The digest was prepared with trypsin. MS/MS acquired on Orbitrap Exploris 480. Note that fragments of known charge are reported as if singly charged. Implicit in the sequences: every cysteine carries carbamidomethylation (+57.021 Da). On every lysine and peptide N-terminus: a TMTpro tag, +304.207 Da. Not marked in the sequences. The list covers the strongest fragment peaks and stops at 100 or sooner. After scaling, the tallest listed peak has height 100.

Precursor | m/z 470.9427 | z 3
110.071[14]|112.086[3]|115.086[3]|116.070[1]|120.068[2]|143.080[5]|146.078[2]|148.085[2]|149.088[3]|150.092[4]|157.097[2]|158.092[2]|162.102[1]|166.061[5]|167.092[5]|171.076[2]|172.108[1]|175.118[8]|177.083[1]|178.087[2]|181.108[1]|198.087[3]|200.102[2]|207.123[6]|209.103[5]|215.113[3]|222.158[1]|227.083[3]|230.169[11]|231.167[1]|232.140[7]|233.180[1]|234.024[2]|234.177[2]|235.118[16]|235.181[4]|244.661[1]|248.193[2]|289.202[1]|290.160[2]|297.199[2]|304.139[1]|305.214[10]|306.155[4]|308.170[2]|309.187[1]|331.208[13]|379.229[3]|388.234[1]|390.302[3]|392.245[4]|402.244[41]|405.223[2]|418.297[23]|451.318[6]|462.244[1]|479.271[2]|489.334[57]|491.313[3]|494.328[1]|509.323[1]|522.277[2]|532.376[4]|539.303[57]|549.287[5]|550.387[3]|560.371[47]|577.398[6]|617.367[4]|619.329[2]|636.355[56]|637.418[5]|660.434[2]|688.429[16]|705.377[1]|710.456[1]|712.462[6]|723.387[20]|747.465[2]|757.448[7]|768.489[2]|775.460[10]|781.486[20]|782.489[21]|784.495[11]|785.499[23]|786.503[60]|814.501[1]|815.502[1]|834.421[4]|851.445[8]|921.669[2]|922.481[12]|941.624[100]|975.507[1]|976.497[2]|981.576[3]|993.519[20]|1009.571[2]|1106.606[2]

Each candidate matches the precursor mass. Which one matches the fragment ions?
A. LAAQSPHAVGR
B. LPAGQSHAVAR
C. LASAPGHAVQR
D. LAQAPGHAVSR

A = LAAQSPHAVGR. b and y ions matched in the spectrum: 16 for A, 3 for B, 7 for C and 8 for D.

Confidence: confident, 99%
Fragment assignments: 175.118 = y1; 232.140 = y2; 331.208 = y3; 402.244 = y4; 539.303 = y5; 636.355 = y6; 723.387 = y7; 851.445 = y8; 922.481 = y9; 993.519 = y10; 418.297 = b1; 489.334 = b2; 560.371 = b3; 688.429 = b4; 775.460 = b5; 1009.571 = b7; 158.092 = y1-NH3; 215.113 = y2-NH3; 522.277 = y5-NH3; 619.329 = y6-NH3; 705.377 = y7-H2O; 834.421 = y8-NH3; 975.507 = y10-H2O; 976.497 = y10-NH3; 757.448 = b5-H2O; 390.302 = a1; 532.376 = a3; 660.434 = a4; 747.465 = a5; 981.576 = a7; 115.086 = int(AA-CO); 143.080 = int(AA); 157.097 = int(VG); 172.108 = int(AQ-CO); 181.108 = int(HA-CO); 200.102 = int(AQ); 207.123 = int(PH-CO); 209.103 = int(HA); 235.118 = int(PH); 306.155 = int(PHA); 308.170 = int(HAV); 405.223 = int(PHAV); 462.244 = int(PHAVG); 110.071 = imm(H); 112.086 = imm(R-NH3); 305.214 = tag ion